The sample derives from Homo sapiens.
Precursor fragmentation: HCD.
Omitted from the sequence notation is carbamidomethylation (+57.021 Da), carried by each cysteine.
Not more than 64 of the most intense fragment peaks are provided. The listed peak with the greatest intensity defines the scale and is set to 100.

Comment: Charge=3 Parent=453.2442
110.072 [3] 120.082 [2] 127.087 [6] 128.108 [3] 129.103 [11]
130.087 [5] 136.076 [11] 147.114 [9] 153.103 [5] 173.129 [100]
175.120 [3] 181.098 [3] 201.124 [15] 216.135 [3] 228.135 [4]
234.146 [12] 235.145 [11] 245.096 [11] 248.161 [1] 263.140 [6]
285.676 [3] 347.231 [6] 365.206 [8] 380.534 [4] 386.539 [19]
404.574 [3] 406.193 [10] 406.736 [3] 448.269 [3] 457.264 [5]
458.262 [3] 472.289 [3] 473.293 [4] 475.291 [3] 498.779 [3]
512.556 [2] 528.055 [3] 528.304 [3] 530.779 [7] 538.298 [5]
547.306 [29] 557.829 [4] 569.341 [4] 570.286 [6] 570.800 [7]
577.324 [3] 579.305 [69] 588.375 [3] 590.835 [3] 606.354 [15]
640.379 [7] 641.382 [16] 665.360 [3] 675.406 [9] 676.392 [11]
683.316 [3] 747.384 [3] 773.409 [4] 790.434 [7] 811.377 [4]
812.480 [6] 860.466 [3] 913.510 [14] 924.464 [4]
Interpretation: SLPM(ox)THSLQLSK (confident, 99%)
Modified residues: oxidation on M4 | Theoretical neutral mass: 1356.7071 Da | Cleavages seen: 10 of 11 | Species: Homo sapiens | Order taken from the database: S1-L2
Assignments: 110.072 immonium H | 129.103 y1-18 | 130.087 y1-17 | 147.114 y1 | 173.129 a2 | 201.124 b2 | 216.135 y2-18 | 234.146 y2 | 245.096 PM(ox) internal | 347.231 y3 | 386.539 y10^3 | 406.736 y7^2 | 457.264 y8^2 | 458.262 y4-17 | 475.291 y4 | 498.779 y9-64^2 | 530.779 y9^2 | 547.306 y10-64^2 | 579.305 y10^2 | 588.375 y5 | 675.406 y6 | 683.316 b6 | 913.510 y8